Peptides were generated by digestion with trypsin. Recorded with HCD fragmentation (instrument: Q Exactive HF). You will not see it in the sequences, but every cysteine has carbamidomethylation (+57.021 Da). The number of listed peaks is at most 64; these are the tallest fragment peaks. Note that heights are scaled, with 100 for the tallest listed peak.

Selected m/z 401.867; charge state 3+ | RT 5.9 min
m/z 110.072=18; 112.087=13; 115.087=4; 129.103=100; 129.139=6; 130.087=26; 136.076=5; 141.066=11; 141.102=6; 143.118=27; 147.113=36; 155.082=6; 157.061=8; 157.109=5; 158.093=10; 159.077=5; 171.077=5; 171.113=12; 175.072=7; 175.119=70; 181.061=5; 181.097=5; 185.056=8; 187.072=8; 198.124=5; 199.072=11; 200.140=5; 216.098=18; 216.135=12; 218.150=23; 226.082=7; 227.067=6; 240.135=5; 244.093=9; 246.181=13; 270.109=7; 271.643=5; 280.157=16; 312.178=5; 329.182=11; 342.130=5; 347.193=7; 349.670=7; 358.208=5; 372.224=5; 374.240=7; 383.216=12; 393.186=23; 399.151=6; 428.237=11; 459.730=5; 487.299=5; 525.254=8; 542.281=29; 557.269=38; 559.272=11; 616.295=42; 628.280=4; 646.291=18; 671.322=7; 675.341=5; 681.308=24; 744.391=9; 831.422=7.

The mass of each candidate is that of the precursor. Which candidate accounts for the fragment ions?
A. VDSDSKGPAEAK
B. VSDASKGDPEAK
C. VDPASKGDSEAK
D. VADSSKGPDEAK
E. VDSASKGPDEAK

D
How many b and y ions match? 3 for A, 7 for B, 3 for C, 9 for D and 7 for E.

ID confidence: 99%
Peak identities: 147.113 [y1], 218.150 [y2], 347.193 [y3], 559.272 [y5], 616.295 [y6], 744.391 [y7], 831.422 [y8], 459.730 [y9^2], 171.113 [b2], 129.103 [y1-H2O], 130.087 [y1-NH3], 200.140 [y2-H2O], 329.182 [y3-H2O], 143.118 [a2], 270.109 [GPD internal], 342.130 [PDE internal], 399.151 [GPDE internal]